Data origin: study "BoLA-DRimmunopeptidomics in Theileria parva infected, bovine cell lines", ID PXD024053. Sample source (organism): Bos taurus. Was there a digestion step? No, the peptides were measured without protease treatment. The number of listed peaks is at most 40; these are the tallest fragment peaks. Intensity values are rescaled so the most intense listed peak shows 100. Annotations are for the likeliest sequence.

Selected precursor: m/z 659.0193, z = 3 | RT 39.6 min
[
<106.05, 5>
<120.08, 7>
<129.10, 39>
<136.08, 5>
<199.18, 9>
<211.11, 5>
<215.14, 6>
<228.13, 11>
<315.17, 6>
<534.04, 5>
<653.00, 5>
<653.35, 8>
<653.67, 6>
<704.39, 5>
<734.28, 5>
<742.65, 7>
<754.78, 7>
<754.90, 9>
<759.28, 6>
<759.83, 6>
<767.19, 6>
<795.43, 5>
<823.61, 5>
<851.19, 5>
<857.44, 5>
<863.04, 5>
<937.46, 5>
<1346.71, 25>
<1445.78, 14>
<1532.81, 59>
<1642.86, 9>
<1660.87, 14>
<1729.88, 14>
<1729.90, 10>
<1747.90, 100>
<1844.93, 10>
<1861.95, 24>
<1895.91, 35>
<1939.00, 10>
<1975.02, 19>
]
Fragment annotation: 1747.90: y15; 1532.81: y13; 1346.71: y11; 1861.95: y16; 1975.02: parent; 1660.87: y14; 1445.78: y12; 228.13: b2; 1844.93: y16-NH3; 1729.90: y15-H2O; 1642.86: y14-H2O; 315.17: b3; 215.14: internal IT; 211.11: b2-NH3; 857.44: y7-H2O
Hits:
  LNSQSVEITKLQTEKQE - 0.90
Modified residues: none | Monoisotopic mass: 1974.0269 Da | Matched intensity: 59% | Organism: Bos taurus | Observed mass: 1974.036 Da